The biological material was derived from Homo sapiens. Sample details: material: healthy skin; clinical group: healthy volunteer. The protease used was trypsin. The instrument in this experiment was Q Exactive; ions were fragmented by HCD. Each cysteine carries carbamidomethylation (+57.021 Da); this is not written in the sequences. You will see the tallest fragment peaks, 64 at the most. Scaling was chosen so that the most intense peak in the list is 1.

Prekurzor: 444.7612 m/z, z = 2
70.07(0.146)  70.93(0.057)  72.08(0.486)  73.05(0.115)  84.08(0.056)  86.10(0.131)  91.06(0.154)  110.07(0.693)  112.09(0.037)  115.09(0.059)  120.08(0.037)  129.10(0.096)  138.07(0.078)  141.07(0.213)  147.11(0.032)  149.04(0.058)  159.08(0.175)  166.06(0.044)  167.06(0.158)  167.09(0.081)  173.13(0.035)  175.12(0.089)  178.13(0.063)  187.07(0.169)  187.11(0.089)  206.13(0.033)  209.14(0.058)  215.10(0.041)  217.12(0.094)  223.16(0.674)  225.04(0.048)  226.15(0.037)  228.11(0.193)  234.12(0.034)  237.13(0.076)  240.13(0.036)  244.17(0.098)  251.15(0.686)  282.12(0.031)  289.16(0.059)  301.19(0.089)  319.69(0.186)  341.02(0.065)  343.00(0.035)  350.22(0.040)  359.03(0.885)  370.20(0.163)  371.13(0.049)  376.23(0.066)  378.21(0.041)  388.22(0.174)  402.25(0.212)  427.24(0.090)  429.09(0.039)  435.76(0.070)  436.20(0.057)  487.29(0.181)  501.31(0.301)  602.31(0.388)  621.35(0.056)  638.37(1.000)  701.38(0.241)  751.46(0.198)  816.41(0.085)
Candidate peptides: {"HLHVLGGR": 0.70, "HIHVLGGR": 0.25}
I/L variants: identical fragment masses.
Marked peaks, taking the likeliest candidate: imm V (72.08), imm L/I (86.10), imm H (110.07), imm R-NH3 (112.09), y1 (175.12), internal HV-CO (209.14), a2 (223.16), internal HV (237.13), b2 (251.15), y3 (289.16), y6++ (319.69), internal LHV (350.22), b3-H2O (370.20), y7++ (376.23), y4 (402.25), precursor-H2O++ (435.76), y5 (501.31), y6-NH3 (621.35), y6 (638.37), y7 (751.46)